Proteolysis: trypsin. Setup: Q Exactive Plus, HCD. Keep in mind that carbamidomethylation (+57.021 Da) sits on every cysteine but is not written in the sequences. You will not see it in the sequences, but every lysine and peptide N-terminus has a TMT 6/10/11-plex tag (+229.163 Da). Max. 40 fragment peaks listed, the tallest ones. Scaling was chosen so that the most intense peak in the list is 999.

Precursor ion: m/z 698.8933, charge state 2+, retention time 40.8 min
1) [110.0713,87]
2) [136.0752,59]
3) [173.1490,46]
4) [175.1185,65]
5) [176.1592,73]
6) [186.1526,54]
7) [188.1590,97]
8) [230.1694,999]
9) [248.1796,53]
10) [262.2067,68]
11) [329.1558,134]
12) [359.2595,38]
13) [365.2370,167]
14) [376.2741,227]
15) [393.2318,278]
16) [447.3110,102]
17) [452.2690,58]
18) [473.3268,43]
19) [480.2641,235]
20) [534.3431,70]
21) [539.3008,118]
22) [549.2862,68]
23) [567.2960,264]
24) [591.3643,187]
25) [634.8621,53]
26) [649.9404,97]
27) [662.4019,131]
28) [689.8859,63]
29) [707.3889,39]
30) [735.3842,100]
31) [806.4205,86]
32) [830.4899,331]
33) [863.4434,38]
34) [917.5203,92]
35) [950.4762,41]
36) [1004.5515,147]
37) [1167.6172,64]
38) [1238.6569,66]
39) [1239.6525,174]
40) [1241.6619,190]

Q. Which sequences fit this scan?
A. {"YSSPAAGSAK": "99%"}

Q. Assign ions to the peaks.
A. Y immonium (136.0752), cleaved tag (230.1694), a1 (365.2370), y1 (376.2741), b1 (393.2318), y2 (447.3110), a2 (452.2690), b2 (480.2641), y3 (534.3431), a3 (539.3008), b3-H2O (549.2862), b3 (567.2960), y4 (591.3643), y5 (662.4019), p-H2O(2+) (689.8859), a5 (707.3889), b5 (735.3842), b6 (806.4205), y7 (830.4899), b7 (863.4434), y8 (917.5203), b8 (950.4762), y9 (1004.5515)

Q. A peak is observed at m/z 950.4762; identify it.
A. Peak at m/z 950.4762, assigned b8: the first 8 residues (YSSPAAGS), charge 1+.

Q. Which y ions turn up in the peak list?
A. y1, y2, y3, y4, y5, y7, y8 and y9.

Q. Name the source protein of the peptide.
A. Retinoblastoma-like protein 1 (Rbl1, Q64701), residues 648 to 657.